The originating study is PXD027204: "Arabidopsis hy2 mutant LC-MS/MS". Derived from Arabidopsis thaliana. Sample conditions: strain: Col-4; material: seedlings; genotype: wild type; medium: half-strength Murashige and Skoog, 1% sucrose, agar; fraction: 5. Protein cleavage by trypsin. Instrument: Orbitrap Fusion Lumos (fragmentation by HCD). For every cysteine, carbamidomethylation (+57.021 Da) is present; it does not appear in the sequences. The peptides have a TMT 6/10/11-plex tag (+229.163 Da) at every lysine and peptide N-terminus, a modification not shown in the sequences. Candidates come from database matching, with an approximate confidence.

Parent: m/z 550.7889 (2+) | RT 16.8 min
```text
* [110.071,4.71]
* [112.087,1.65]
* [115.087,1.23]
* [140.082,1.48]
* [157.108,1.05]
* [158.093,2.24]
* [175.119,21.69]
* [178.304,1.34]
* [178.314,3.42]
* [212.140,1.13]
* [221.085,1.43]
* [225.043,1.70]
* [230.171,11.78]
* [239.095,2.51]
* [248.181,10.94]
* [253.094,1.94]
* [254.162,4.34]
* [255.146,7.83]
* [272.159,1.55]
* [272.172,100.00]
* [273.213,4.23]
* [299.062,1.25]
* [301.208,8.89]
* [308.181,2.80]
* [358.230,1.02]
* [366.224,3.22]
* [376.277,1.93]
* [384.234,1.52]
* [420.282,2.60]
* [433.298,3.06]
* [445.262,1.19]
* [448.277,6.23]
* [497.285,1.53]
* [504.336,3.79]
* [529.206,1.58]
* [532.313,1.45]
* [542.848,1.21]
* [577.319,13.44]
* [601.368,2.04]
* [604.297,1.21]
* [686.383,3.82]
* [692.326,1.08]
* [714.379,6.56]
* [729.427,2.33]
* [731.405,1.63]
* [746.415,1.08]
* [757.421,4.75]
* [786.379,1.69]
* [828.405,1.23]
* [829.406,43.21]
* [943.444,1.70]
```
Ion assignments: 175.119 is y1, 272.172 is y2, 301.208 is b1, 448.277 is b2, 577.319 is b3, 714.379 is b4, 829.406 is b5, 157.108 is y1-18, 158.093 is y1-17, 254.162 is y2-18, 255.146 is y2-17, 273.213 is a1, 420.282 is a2, 686.383 is a4, 253.094 is internal HD, 529.206 is internal FEHD, 110.071 is Imm-H, 112.087 is Imm-R-17, 230.171 is tag ion
Candidate: AFEHDPR (confidence 95%)
PTMs: only the fixed ones; Elemental formula: C46[13C]4H74N13[15N]O14; Calculated monoisotopic mass: 1099.5613 Da; Mass error: +1.7 ppm; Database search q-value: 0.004; Neutral mass: 1099.563 Da